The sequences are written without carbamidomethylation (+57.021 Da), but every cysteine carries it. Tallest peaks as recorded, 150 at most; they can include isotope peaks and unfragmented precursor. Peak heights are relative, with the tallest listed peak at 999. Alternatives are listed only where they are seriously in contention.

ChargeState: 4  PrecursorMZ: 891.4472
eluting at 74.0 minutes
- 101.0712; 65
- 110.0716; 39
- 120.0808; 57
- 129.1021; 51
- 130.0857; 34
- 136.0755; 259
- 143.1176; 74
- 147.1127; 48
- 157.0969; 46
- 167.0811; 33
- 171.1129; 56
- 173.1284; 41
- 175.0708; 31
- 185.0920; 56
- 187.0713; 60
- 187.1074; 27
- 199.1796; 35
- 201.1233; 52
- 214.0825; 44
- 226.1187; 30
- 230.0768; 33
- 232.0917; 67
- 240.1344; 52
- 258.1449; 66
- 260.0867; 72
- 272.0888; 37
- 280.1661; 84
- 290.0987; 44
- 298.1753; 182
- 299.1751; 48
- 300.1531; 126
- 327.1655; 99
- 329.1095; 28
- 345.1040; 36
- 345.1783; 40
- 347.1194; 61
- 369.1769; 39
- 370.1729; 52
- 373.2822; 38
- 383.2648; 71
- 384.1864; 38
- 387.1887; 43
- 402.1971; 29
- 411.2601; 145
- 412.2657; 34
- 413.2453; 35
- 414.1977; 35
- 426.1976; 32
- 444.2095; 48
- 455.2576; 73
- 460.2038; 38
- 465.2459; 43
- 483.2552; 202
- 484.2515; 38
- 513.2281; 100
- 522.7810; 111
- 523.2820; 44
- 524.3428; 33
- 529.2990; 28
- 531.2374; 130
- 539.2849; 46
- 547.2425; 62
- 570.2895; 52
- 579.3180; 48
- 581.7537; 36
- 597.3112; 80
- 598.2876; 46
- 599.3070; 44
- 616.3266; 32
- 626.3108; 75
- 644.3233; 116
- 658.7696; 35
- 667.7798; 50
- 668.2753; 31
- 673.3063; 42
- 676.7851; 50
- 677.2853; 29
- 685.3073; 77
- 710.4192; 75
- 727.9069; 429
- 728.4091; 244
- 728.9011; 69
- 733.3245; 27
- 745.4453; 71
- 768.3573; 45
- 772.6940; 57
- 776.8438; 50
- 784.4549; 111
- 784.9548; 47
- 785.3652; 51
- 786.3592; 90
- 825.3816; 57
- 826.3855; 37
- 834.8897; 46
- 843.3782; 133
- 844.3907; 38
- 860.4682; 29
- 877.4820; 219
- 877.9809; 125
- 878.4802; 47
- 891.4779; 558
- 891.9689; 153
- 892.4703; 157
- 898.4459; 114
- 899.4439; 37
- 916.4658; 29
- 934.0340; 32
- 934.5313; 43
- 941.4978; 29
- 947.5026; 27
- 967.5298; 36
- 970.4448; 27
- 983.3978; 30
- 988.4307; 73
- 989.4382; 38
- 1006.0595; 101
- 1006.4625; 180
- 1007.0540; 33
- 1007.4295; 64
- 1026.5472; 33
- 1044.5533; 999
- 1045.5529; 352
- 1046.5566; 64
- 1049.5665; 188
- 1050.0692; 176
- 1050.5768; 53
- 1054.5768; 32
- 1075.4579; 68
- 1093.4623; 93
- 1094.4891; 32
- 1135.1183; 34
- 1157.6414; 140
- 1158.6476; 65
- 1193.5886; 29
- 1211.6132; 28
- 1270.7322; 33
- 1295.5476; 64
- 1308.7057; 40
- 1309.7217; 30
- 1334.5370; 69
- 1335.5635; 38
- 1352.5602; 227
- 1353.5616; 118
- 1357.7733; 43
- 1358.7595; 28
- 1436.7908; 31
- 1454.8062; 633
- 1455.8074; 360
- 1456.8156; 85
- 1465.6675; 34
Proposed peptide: SPQGLSDTGYSSDGISGSLGEIPSLIPSDEKDLLK 0.95; PSQGLSDTGYSSDGISGSLGEIPSLIPSDEKDLLK 0.05
Two adjacent residues could be the other way round.
Modified residues: none | Chemical formula: C153H248N38O59 | Monoisotopic mass: 3561.7574 Da | Share of listed intensity explained: 72% | Backbone bonds with an ion: 26 of 34 | Observed mass: 3561.760 Da | Order not shown by the fragments: S1-P2, Q3-G4, S12-D13, G17-S18, G20-E21, E30-D32
Ions assigned under the best match: 101.0712 is imm. Q; 129.1021 is y1-H2O; 130.0857 is y1-NH3; 136.0755 is imm. Y; 143.1176 is int. GL-CO; 147.1127 is y1; 157.0969 is a2; 167.0811 is b2-H2O; 171.1129 is int. GL; 173.1284 is int. LS-CO; 175.0708 is int. SS; 185.0920 is b2; 187.0713 is int. GE; 201.1233 is int. LS; 214.0825 is int. SGS-H2O; 226.1187 is int. PQ; 232.0917 is int. SGS; 240.1344 is int. EK-H2O; 258.1449 is int. EK; 260.0867 is int. SDG; 272.0888 is int. SSD-H2O; 280.1661 is int. IPS-H2O; 290.0987 is int. SSD; 298.1753 is int. IPS; 299.1751 is int. QGL; 300.1531 is int. LGE; 345.1783 is int. ISGS; 347.1194 is int. SSDG; 370.1729 is b4; 373.2822 is y3; 387.1887 is int. SLGE; 411.2601 is int. IPSL; 412.2657 is int. IPSL M+1; 413.2453 is int. LGEI; 455.2576 is a5; 460.2038 is int. SDEK; 465.2459 is b5-H2O; 483.2552 is b5; 484.2515 is b5 M+1; 522.7810 is y9²⁺; 523.2820 is y9²⁺ M+1; 570.2895 is b6; 579.3180 is y10²⁺; 598.2876 is int. PQGLSD; 685.3073 is b7; 727.9069 is y13²⁺; 728.4091 is y13²⁺ M+1; 728.9011 is y13²⁺ M+2; 745.4453 is y6; 768.3573 is b8-H2O; 784.4549 is y14²⁺; 784.9548 is y14²⁺ M+1; 786.3592 is b8; 825.3816 is b9-H2O; 826.3855 is b9-H2O M+1; 843.3782 is b9; 844.3907 is b9 M+1; 860.4682 is y7; 877.4820 is y16²⁺; 877.9809 is y16²⁺ M+1; 878.4802 is y16²⁺ M+2; 934.0340 is y17²⁺; 934.5313 is y17²⁺ M+1; 947.5026 is y8; 988.4307 is b10-H2O; 989.4382 is b10-H2O M+1; 1006.0595 is y19²⁺; 1006.4625 is b10; 1026.5472 is y9-H2O; 1044.5533 is y9; 1045.5529 is y9 M+1; 1046.5566 is y9 M+2; 1049.5665 is y20²⁺; 1050.0692 is y20²⁺ M+1; 1050.5768 is y20²⁺ M+2; 1075.4579 is b11-H2O; 1093.4623 is b11; 1157.6414 is y10; 1158.6476 is y10 M+1; 1270.7322 is y11; 1295.5476 is b13; 1334.5370 is b14-H2O; 1352.5602 is b14; 1353.5616 is b14 M+1; 1357.7733 is y12; 1358.7595 is y12 M+1; 1436.7908 is y13-H2O; 1454.8062 is y13; 1455.8074 is y13 M+1; 1456.8156 is y13 M+2; 1465.6675 is b15

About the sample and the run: Organisms in this study: Mus musculus and Rattus norvegicus. Experimental condition: material: brain plasma membrane-enriched fraction; genotype: TRPC1 knockout; treatment: affinity purification with anti-TRPC1 antibodies (1A+1B); extract: solubilised in ComplexioLyte CL-91. The protein sample was treated with trypsin for digestion.